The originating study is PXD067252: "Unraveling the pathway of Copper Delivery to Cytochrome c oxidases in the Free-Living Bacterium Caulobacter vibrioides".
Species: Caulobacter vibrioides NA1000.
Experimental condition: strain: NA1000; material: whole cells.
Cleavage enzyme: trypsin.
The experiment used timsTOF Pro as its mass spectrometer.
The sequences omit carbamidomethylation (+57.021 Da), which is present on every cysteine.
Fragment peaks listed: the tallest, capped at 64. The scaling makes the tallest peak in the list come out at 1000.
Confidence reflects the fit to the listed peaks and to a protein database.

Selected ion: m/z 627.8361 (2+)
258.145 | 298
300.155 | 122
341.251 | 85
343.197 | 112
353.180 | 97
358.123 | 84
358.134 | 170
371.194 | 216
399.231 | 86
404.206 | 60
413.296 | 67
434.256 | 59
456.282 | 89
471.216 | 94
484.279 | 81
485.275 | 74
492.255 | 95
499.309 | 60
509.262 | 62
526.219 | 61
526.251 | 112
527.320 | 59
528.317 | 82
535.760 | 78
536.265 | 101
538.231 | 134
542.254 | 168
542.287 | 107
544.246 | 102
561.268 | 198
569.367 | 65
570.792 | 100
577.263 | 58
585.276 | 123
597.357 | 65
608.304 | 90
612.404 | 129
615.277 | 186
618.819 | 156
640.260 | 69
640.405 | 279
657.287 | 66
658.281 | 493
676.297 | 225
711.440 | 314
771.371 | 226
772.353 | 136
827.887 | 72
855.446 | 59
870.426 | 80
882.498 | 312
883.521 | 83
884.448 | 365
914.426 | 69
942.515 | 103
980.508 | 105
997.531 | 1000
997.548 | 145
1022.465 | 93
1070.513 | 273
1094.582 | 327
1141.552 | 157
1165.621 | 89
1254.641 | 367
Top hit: KVLADIAGNDPAA
Conf.: very high, 99%
Modified residues: none | Elemental formula: C54H91N15O19 | Monoisotopic mass: 1253.6616 Da | Precursor mass error: -3.1 ppm | Intensity explained: 39% | Cleavages seen: 8 of 12 | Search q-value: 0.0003 | Protein match: Large ribosomal subunit protein bL20 (rplT, B8H308) | Residues: 93-105 | Stretches of unproven order: K1-L3, A4-D5, G8-N9
Matched peaks: 258.145: y3, 615.277: y7, 914.426: y10, 341.251: b3, 527.320: b5, 640.405: b6, 711.440: b7, 882.498: b9, 997.531: b10, 1094.582: b11, 1165.621: b12, 526.219: y6-H2O, 980.508: b10-NH3, 612.404: a6, 300.155: int LAD, 358.134: int AGND, 371.194: int ADIA